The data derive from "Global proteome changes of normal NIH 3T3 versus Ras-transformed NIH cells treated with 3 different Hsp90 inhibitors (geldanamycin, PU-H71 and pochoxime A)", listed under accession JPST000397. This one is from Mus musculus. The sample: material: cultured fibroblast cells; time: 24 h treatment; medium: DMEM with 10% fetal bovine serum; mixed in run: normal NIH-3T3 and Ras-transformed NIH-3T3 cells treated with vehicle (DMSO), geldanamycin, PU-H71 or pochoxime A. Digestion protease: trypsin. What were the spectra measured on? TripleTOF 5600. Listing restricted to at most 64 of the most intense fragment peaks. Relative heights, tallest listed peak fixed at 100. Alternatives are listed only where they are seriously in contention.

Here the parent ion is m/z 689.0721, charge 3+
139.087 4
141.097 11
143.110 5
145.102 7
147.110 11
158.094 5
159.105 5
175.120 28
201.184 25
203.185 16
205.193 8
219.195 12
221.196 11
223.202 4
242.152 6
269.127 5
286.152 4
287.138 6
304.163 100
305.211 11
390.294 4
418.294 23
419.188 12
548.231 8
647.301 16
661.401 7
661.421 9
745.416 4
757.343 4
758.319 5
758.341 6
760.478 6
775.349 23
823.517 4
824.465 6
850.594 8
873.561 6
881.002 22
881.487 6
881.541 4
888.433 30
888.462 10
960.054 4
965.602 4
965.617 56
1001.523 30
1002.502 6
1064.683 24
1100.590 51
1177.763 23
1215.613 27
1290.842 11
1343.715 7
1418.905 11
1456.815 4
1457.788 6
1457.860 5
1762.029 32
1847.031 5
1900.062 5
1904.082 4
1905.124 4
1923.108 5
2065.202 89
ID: [iTRAQ8plex]-LK[iTRAQ8plex]DVLLQVEDER
P(correct): 0.99
Molecular formula: C77[13C]14H157N23[15N]2O28; Calculated monoisotopic mass: 2064.2040 Da; Bond coverage: 11 of 11; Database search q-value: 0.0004; Protein: Myosin-9 (Myh9, Q8VDD5); Observed mass: 2064.194 Da; Order not shown by the fragments: none
Interpreted peaks: {"158.094": "y_1-NH3", "175.120": "y_1", "286.152": "y_2-H2O", "287.138": "y_2-NH3", "304.163": "y_2", "305.211": "whole tag", "390.294": "a_1", "418.294": "b_1", "419.188": "y_3", "548.231": "y_4", "647.301": "y_5", "757.343": "y_6-H2O", "758.341": "y_6-NH3", "760.478": "K[iTRAQ8plex]DVL internal", "775.349": "y_6", "824.465": "y_11^2", "850.594": "b_2", "881.541": "b_10^2", "888.433": "y_7", "965.617": "b_3", "1001.523": "y_8", "1064.683": "b_4", "1100.590": "y_9", "1177.763": "b_5", "1215.613": "y_10", "1290.842": "b_6", "1418.905": "b_7", "1762.029": "b_10", "2065.202": "p"}